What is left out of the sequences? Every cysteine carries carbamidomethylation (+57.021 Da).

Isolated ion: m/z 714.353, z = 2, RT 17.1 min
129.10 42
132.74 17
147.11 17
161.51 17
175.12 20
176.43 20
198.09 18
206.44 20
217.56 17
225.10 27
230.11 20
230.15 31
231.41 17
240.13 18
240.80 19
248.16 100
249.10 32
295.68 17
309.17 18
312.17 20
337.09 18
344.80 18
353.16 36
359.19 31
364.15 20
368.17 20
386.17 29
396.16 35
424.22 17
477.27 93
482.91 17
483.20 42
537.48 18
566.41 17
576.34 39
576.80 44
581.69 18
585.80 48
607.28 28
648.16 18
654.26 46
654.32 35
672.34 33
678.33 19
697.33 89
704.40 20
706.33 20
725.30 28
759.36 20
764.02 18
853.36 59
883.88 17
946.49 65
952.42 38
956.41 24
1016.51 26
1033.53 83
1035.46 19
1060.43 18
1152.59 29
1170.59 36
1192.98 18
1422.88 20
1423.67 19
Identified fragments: 129.10 y1-18, 147.11 y1, 230.11 a2, 230.15 y2-18, 248.16 y2, 353.16 int QHS, 359.19 y3-17, 396.16 int HSGN, 477.27 y4, 576.34 y5, 576.80 y11-18(2+), 585.80 y11(2+), 704.40 y6, 946.49 y9, 1016.51 y10-17, 1033.53 y10, 1170.59 y11
Assignment: (ac)-SQHSGNAQVTQTK - highly likely, 90%
Molecular formula: C57H94N20O23
Theoretical neutral mass: 1426.6801 Da
Intensity explained: 40%
Bonds covered: 8 of 12
Order not shown by the fragments: S1-Q2, G5-A7, T10-Q11

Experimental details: Organism(s): Homo sapiens. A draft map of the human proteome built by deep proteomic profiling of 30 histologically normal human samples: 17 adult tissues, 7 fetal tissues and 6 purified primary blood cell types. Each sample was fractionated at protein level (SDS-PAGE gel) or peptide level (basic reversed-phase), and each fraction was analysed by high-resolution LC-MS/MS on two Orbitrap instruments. Recorded for this sample: clinical group: histologically normal; time: fetal; material: heart; extract: basic reversed-phase peptide fractionation; method: basic reversed-phase fractionation, LTQ Orbitrap Elite; fraction: 16. Proteins were subjected to digestion with trypsin. Tandem mass spectra were obtained by HCD.